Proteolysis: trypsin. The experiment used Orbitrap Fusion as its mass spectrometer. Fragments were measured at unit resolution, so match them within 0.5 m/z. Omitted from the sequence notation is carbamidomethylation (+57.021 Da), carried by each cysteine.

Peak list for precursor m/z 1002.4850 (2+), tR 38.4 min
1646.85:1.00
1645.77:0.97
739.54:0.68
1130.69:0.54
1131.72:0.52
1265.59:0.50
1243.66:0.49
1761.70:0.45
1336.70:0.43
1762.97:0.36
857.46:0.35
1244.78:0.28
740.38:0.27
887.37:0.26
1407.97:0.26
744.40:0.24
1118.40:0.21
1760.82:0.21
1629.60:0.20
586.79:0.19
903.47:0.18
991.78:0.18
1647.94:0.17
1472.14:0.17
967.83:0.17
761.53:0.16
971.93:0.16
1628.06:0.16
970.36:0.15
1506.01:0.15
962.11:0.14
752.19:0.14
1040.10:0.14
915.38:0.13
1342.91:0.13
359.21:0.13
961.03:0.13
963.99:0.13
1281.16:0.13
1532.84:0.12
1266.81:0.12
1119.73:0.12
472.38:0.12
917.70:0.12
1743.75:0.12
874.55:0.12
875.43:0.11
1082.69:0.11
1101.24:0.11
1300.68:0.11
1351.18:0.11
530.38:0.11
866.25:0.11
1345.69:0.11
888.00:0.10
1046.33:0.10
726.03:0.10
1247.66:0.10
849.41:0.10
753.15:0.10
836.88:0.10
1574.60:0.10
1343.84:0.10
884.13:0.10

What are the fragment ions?
359.21 -> y3 +DPK | 472.38 -> y4 +I | 739.54 -> y7 +PGL | 1130.69 -> y10 +EDF | 1243.66 -> y11 +I | 1342.91 -> y12 +V | 761.53 -> b7 | 874.55 -> b8 +I | 1118.40 -> b10 +ED | 1265.59 -> b11 +F | 1532.84 -> b14 +PGL | 1645.77 -> b15 +I | 1760.82 -> b16 +D | 744.40 -> b7-NH3 | 857.46 -> b8-NH3 | 1247.66 -> b11-H2O | 1345.69 -> b12-NH3 | 1743.75 -> b16-NH3 | 740.38 -> y7 isotope | 1244.78 -> y11 isotope | 1343.84 -> y12 isotope | 1646.85 -> b15 isotope

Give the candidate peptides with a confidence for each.
GNEMTEVIEDFPGLIDPK
Probability: 0.99

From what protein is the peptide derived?
V-type ATP synthase alpha chain (atpA, A0AAC9QWM9), residues 271 to 288.

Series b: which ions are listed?
b7, b8, b10, b11, b14, b15 and b16.

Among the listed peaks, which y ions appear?
y3, y4, y7, y10, y11 and y12.